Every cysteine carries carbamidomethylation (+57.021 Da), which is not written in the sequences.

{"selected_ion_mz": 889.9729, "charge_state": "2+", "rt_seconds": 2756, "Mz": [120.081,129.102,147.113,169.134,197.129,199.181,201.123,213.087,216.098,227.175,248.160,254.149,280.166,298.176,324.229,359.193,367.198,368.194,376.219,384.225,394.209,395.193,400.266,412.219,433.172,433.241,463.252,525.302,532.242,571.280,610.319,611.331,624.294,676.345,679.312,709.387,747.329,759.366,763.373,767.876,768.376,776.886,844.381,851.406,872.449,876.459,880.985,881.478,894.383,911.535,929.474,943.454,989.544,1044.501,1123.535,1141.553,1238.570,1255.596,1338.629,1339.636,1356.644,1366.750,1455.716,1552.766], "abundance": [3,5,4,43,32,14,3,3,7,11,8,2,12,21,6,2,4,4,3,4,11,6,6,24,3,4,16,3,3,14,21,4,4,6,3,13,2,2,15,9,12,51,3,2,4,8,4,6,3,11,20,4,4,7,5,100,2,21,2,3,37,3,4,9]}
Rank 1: LLPVTNPDGYVFSQTK, very strong
Elemental formula: C82H127N19O25
Calculated mass: 1777.9251 Da
Precursor error: +3.5 ppm
Matched intensity: 82%
Organism: Homo sapiens
Precursor neutral mass: 1777.931 Da
Stretches of unproven order: none
Annotation: 1141.553 [y10], 776.886 [y14^2+], 169.134 [PV-28 internal], 1356.644 [y12], 197.129 [PV internal], 412.219 [PVTN internal], 298.176 [PVT internal], 1255.596 [y11], 610.319 [y5], 929.474 [y8], 463.252 [y4], 199.181 [a2], 571.280 [y10^2+], 709.387 [y6], 768.376 [y14-17^2+], 280.166 [PVT-18 internal], 227.175 [b2], 1552.766 [y14], 767.876 [y14-18^2+], 248.160 [y2], 1044.501 [y9], 216.098 [TN internal], 324.229 [b3], 1123.535 [y10-18], 129.102 [y1-18], 872.449 [y7], 147.113 [y1], 1455.716 [y13], 679.312 [PDGYVF internal], 532.242 [PDGYV internal], 120.081 [immonium F], 376.219 [y3], 213.087 [PD internal], 433.172 [PDGY internal], 1339.636 [y12-18 isotope], 201.123 [VT internal], 1338.629 [y12-18], 1238.570 [y11-17], 359.193 [y3-17]

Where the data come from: The analysed material came from Homo sapiens. Which fragmentation method? HCD.